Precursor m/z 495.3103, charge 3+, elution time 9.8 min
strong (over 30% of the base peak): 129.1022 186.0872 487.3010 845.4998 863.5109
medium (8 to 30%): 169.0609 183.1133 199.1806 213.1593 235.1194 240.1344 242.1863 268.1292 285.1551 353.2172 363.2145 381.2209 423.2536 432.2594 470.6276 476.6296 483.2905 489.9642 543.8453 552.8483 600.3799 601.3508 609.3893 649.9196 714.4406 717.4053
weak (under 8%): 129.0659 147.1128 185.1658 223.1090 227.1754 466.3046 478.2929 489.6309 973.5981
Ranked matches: no peptide assigned

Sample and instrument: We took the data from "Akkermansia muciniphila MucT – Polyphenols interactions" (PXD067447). Source species: Akkermansia muciniphila ATCC BAA-835. Sample details: strain: MucT (ATCC BAA-835); material: cells; medium: basal medium; treatment: vehicle control; time: 12 h. Proteins were digested with trypsin. Mass spectrometer Orbitrap Exploris 480, fragmentation HCD.